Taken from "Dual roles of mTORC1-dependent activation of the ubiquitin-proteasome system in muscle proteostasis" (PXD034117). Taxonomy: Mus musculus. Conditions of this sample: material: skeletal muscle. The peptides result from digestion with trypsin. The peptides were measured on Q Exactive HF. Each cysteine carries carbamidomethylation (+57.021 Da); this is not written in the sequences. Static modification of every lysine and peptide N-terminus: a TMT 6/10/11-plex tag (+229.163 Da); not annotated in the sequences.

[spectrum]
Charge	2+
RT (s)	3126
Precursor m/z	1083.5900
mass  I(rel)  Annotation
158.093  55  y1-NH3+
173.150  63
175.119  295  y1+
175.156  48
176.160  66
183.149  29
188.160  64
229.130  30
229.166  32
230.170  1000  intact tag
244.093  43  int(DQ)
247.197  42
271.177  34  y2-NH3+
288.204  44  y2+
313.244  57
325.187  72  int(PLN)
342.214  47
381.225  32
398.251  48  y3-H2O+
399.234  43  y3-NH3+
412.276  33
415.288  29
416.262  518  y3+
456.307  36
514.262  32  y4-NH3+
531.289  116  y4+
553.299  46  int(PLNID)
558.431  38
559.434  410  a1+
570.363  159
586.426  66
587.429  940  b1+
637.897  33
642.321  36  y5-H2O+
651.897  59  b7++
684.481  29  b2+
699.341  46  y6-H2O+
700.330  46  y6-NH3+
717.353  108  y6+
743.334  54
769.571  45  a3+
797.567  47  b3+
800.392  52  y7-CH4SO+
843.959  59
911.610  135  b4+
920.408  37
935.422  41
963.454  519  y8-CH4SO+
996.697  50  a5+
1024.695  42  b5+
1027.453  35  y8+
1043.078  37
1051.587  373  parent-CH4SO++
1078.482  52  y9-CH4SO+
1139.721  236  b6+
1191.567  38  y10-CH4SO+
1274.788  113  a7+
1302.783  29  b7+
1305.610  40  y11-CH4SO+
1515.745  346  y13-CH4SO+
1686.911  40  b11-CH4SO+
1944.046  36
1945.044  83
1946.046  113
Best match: KPLNIDYM(ox)GEDQLR
Assignment confidence: 99%
Competing matches: none found
Precursor error: +4.5 ppm | Bond coverage: 12 of 13 | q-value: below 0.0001 | Source protein: Troponin T, slow skeletal muscle (Tnnt1, O88346) | Observed mass: 2165.165 Da